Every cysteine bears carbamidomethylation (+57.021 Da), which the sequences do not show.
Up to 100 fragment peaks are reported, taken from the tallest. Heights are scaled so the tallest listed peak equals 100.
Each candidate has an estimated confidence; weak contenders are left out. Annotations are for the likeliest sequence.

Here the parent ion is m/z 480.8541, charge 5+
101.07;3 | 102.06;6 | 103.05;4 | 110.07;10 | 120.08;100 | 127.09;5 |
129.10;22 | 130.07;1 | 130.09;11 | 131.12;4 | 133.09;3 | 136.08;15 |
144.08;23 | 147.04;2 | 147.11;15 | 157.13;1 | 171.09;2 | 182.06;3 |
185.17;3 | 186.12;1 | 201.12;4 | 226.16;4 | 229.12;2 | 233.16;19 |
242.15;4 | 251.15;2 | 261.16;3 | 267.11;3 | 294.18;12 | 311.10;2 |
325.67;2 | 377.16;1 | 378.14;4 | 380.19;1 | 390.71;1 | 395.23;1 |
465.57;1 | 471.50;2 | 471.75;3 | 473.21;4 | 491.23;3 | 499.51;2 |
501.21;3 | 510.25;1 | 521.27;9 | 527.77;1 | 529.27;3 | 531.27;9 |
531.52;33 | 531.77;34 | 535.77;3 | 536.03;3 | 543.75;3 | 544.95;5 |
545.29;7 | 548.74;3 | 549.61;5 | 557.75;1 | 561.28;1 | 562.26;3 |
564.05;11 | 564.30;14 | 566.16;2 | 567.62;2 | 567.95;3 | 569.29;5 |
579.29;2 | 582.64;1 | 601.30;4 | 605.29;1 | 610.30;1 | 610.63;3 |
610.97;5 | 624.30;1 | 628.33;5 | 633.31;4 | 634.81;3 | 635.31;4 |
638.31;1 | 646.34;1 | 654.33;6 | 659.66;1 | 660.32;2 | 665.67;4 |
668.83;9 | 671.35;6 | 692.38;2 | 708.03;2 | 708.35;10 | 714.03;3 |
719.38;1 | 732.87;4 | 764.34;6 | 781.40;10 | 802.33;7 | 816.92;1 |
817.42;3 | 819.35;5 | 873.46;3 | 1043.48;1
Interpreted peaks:
147.11 → y1 +K
294.18 → y2 +F
624.30 → y5 +SNE
390.71 → y6^2+ +R
569.29 → y9^2+ +EID
633.31 → y10^2+ +Q
668.83 → y11^2+ +A
732.87 → y12^2+ +K
781.40 → y13^2+ +P
521.27 → y13^3+
816.92 → y14^2+ +A
544.95 → y14^3+
873.46 → y15^2+ +L
582.64 → y15^3+
628.33 → y16^3+ +H
671.35 → y17^3+ +E
714.03 → y18^3+ +Q
261.16 → b2 +FL
129.10 → y1-H2O
130.09 → y1-NH3
660.32 → y11-NH3^2+
233.16 → a2
380.19 → int EHL
473.21 → int DRSN
101.07 → immonium Q
102.06 → immonium E
110.07 → immonium H
120.08 → immonium F
545.29 → y14^3+ 13C
First choice: FLQEHLAPKAQEIDRSNEFK
Estimated confidence: 0.99
Theoretical neutral mass: 2399.2234 Da
Precursor error: +4.5 ppm
Protein: Isovaleryl-CoA dehydrogenase, mitochondrial (IVD, P26440)
Position in protein: 59-78
Measured neutral mass: 2399.234 Da
Order not fixed by the main ion series: F1-L2, E12-D14, S16-E18

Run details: The biological material was derived from Homo sapiens. Sample conditions: method: Q Exactive, LC-MS/MS. enzyme=trypsin. Fragmentation technique: HCD.